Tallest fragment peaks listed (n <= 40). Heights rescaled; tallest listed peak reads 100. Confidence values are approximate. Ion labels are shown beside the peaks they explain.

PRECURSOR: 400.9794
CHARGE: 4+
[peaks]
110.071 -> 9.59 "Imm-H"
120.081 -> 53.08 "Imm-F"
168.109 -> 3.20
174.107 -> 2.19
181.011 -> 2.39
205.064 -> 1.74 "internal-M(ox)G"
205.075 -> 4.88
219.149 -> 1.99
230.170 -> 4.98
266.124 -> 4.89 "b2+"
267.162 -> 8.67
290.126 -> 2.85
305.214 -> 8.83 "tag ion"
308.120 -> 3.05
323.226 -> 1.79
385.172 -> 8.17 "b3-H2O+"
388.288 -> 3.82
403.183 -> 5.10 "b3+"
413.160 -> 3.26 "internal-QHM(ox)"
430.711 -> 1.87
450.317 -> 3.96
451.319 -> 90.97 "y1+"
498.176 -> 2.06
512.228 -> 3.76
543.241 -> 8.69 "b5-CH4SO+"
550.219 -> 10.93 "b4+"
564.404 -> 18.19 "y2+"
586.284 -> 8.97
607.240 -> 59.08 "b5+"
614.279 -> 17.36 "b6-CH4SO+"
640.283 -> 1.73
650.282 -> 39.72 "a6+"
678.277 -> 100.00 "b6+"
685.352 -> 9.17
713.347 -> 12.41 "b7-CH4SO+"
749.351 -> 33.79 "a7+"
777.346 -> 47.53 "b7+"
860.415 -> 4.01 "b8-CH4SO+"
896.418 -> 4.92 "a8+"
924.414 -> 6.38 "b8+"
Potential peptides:
1. HQHM(ox)GAVFLLK(tmtpro)	0.99
Molecular formula: C67[13C]7H118N18[15N]2O17S | Monoisotopic mass: 1599.8880 Da | Error: +0.3 ppm | Backbone bonds with an ion: 9 of 10 | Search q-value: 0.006 | Protein's organism: Mus musculus | Stretches of unproven order: H1-Q2

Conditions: Source species: Mus musculus. Sample conditions: strain: C57BL/6J; genotype: wild type; mixed in run: ages 6, 15, 24 and 30 months. Proteins were cut into peptides with trypsin. Source instrument: Orbitrap Fusion Lumos.